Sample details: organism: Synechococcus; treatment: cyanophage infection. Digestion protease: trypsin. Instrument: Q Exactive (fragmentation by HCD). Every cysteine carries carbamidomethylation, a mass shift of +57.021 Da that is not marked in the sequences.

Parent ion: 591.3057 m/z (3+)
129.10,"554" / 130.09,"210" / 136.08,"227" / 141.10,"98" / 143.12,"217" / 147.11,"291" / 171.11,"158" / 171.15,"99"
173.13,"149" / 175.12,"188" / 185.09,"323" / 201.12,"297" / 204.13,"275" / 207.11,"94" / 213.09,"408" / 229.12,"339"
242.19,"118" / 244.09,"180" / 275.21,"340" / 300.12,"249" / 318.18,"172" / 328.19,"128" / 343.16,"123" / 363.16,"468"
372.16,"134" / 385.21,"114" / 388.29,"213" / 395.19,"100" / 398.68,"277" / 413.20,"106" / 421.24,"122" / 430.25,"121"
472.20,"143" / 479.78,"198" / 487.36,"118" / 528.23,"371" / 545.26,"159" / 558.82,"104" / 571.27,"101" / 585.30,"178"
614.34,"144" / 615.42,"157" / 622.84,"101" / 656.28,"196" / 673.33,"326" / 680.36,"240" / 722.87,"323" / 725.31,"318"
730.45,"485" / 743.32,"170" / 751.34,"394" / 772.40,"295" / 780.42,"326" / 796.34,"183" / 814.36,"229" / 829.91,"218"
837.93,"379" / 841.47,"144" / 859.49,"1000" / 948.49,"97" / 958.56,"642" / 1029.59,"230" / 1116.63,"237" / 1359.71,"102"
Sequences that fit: {"PDSIDQSAVEDQVIKK": "very strong, 99%"}
Mass error: -2.6 ppm | Bond coverage: 15 of 15 | Neutral mass: 1770.895 Da | Cleavage: one end was not made by the enzyme | Order not fixed by the main ion series: none
Marked peaks:
y1-H2O 129.10
y1-NH3 130.09
int. AV-CO 143.12
y1 147.11
int. AV 171.11
int. SI-CO 173.13
a2 185.09
int. SI 201.12
b2 213.09
int. ID 229.12
int. IK 242.19
int. DQ 244.09
y2 275.21
b3 300.12
int. DQV 343.16
y3 388.29
b4-H2O 395.19
b4 413.20
y7-H2O^2 421.24
y7^2 430.25
int. VEDQ 472.20
y8^2 479.78
y4 487.36
b5 528.23
y10^2 558.82
parent-H2O^3 585.30
y11-NH3^2 614.34
y5 615.42
y11^2 622.84
b6 656.28
y12^2 680.36
b7-H2O 725.31
y6 730.45
b7 743.32
y14^2 780.42
b8-H2O 796.34
b8 814.36
y15^2 837.93
y7-H2O 841.47
y7 859.49
y8 958.56
y9 1029.59
y10 1116.63
y12 1359.71